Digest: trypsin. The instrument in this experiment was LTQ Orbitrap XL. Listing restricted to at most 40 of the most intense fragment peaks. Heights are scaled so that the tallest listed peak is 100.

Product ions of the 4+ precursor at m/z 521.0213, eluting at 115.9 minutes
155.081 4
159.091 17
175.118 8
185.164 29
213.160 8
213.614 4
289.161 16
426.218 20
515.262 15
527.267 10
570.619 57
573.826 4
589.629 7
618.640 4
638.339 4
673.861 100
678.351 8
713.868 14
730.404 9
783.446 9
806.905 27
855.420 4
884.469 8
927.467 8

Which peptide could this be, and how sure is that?
KVSGPGEAPRWEIFTHGGR
Probability correct: 0.99

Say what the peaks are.
155.081 GP internal | 159.091 immonium W | 175.118 y1 | 213.614 y4^2+ | 289.161 y3 | 426.218 y4 | 527.267 y5 | 570.619 y15^3+ | 589.629 y16^3+ | 618.640 y17^3+ | 678.351 y11^2+ | 713.868 y12^2+ | 806.905 y14^2+ | 855.420 y15^2+ | 927.467 y17^2+